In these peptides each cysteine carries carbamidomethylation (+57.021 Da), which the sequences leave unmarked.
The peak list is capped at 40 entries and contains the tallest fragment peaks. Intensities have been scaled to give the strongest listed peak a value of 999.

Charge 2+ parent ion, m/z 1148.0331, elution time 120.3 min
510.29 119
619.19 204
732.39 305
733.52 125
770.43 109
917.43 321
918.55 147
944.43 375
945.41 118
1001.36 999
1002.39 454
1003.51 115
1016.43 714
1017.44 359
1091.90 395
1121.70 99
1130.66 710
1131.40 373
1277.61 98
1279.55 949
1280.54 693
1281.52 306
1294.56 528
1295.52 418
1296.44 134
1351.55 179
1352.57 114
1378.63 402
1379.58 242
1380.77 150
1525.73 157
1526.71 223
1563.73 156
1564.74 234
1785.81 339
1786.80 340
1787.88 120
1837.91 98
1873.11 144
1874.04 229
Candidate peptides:
1. LHGDSPYFVMFGPDICGPGTK [0.99]
Monoisotopic mass: 2294.0500 Da
Mass error: +0.7 ppm
Cleavages seen: 9 of 20
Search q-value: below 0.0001
Residues the ladder does not order: H2-S5, P6-Y7, M10-F11, P13-D14, C16-K21
Matched peaks:
mz,ion
510.29,b(5)
619.19,y(6)
732.39,y(7)
733.52,y(7) M+1
770.43,b(7)
917.43,b(8)
918.55,b(8) M+1
944.43,y(9)
945.41,y(9) M+1
1001.36,y(10)
1002.39,y(10) M+1
1016.43,b(9)
1017.44,b(9) M+1
1091.90,y(20)++
1279.55,y(12)
1280.54,y(12) M+1
1294.56,b(11)
1295.52,b(11) M+1
1351.55,b(12)
1352.57,b(12) M+1
1378.63,y(13)
1379.58,y(13) M+1
1525.73,y(14)
1563.73,b(14)
1785.81,y(16)
1786.80,y(16) M+1

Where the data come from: Origin (species): Magallana gigas. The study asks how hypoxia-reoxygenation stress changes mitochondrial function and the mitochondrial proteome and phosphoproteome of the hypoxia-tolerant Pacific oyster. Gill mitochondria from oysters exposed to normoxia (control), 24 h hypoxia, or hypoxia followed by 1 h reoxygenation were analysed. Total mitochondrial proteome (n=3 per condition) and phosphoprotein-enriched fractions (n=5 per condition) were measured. Conditions of this sample: material: gill mitochondria; extract: phosphoprotein-enriched mitochondrial proteins. Protease used: trypsin. Fragmentation type: CID. MS2 resolution: low (0.5 m/z tolerance).